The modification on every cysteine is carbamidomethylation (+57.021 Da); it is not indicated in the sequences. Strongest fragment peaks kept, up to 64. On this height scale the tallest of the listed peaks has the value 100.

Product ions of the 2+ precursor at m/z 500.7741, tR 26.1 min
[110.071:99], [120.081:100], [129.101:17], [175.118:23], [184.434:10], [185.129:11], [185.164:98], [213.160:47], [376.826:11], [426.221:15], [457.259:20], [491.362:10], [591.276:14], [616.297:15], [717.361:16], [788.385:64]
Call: VLATDPGATR
P(correct): 0.90
Close rivals: none close
Modifications: none
Molecular formula: C42H73N13O15
Monoisotopic mass: 999.5349 Da
Share of listed intensity explained: 48%
Cleavages seen: 4 of 9
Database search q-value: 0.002
Peak labels:
| m/z | ion |
|---|---|
| 175.118 | y1 |
| 185.129 | int. LA |
| 185.164 | a2 |
| 213.160 | b2 |
| 616.297 | y6 |
| 717.361 | y7 |
| 788.385 | y8 |

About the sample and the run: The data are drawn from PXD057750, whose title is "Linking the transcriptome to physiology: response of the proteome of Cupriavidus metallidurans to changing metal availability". The sample analysed here came from Cupriavidus metallidurans CH34. Conditions of this sample: medium: Tris-buffered mineral salt medium with sodium gluconate. Digested with trypsin. Acquisition: HCD on Orbitrap Exploris 480.